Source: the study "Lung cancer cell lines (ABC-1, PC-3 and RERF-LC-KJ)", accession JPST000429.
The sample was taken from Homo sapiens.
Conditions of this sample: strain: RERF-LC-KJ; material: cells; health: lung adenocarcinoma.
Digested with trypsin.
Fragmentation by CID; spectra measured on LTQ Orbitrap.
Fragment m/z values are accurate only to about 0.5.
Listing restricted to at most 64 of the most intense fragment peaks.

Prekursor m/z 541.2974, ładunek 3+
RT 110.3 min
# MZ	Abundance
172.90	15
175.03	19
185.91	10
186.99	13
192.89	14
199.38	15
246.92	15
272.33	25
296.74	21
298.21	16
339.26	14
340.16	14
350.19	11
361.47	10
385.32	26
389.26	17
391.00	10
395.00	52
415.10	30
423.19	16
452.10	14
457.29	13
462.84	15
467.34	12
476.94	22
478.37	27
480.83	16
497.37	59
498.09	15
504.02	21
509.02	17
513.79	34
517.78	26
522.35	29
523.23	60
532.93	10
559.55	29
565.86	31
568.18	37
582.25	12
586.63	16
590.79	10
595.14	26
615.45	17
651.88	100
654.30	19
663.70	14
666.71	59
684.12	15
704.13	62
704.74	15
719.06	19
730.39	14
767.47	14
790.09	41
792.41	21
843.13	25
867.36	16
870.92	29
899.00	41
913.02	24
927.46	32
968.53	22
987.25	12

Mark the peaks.
175.03 → y1
272.33 → y2
385.32 → y3
615.45 → b5

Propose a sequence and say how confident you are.
SPWFPHFPQILPR
Reliability: 98%

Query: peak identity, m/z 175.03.
m/z 175.03 represents y1, namely the last residue (R), charge 1+.